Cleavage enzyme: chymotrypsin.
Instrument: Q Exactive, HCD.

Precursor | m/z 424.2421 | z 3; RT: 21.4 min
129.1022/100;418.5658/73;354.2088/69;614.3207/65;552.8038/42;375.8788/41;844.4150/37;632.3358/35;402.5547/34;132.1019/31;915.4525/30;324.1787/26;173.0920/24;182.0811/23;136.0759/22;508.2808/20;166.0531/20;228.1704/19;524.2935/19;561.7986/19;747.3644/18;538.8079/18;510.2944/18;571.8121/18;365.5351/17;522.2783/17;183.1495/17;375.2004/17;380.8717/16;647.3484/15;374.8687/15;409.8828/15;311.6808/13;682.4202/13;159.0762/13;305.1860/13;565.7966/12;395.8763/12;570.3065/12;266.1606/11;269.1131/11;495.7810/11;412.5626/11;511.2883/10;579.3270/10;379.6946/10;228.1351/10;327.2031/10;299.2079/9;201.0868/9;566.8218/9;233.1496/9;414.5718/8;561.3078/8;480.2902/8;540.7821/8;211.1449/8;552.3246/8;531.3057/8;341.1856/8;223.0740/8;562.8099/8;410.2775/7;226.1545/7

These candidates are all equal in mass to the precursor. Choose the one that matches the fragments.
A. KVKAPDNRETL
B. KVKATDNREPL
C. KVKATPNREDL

It's A: KVKAPDNRETL. Matched b and y ions: 10 for A, 7 for B and 7 for C.

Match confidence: 0.99
Marked peaks: y1 132.10, b2-NH3 211.14, b2 228.17, y2 233.15, int. VKA 299.21, b6-NH3²⁺ 311.68, b4-NH3 410.28, parent-NH3³⁺ 418.57, y9²⁺ 522.28, b10-H2O²⁺ 561.31, b10-NH3²⁺ 561.80, y10-H2O²⁺ 562.81, b10²⁺ 570.31, y10²⁺ 571.81, y5-H2O 614.32, y5 632.34, y6 747.36, y7 844.42, y8 915.45